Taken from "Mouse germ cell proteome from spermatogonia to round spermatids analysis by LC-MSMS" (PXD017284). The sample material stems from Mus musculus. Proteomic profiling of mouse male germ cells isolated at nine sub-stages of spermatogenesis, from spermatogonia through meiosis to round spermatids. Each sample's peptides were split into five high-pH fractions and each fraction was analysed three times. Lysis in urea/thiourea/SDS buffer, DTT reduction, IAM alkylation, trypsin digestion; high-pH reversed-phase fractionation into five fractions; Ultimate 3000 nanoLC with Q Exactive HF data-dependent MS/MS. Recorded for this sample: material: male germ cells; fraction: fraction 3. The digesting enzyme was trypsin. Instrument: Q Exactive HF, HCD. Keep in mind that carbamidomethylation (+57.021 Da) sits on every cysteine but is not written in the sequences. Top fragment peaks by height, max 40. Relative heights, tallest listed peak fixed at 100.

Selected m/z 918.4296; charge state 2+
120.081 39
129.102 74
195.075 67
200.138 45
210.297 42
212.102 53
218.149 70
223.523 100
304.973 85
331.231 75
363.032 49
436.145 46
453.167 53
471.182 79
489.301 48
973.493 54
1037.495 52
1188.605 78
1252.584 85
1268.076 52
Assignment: NPDGSLSQAAM(+15.99)MQSALAK (60%); NPDGSLSQAAMM(+15.99)QSALAK (30%)
These differ only in where the modification sits.
Source protein: ATP-dependent RNA helicase DHX8 (Dhx8, A2A4P0)
Species: Mus musculus
Labelled peaks under the best match:
129.102: y1-H2O
195.075: b2-NH3
200.138: y2-H2O
212.102: b2
218.149: y2
331.231: y3
453.167: b5-H2O
471.182: b5
489.301: y5
1037.495: y10
1252.584: y12